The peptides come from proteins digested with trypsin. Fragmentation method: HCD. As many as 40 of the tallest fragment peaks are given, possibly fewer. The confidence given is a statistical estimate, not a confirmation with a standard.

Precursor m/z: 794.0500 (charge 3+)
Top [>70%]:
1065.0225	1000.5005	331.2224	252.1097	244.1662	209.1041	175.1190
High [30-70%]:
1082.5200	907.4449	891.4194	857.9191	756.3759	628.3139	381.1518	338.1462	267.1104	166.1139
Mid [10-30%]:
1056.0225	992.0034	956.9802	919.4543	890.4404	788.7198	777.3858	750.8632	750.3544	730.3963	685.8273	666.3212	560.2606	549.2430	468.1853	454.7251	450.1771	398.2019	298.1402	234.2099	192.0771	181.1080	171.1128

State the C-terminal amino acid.
Arginine, written R.

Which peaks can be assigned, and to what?
175.1190 -> y1; 331.2224 -> y2; 166.1139 -> y2^2; 454.7251 -> y7^2; 628.3139 -> y10^2; 685.8273 -> y11^2; 750.3544 -> y12^2; 857.9191 -> y14^2; 907.4449 -> y15^2; 956.9802 -> y16^2; 1000.5005 -> y17^2; 1065.0225 -> y18^2; 252.1097 -> b2; 381.1518 -> b3; 468.1853 -> b4; 666.3212 -> b6; 560.2606 -> y4-17; 890.4404 -> y7-18; 891.4194 -> y7-17; 1056.0225 -> y18-18^2; 450.1771 -> b4-18; 549.2430 -> b5-18; 777.3858 -> b7-17; 267.1104 -> int. HE

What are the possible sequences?
[Carbamyl]-AHESVVKSEDFSLPAYMDRR (confident)

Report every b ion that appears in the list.
b2, b3, b4 and b6.

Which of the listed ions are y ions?
y1, y2, y7, y10, y11, y12, y14, y15, y16, y17 and y18.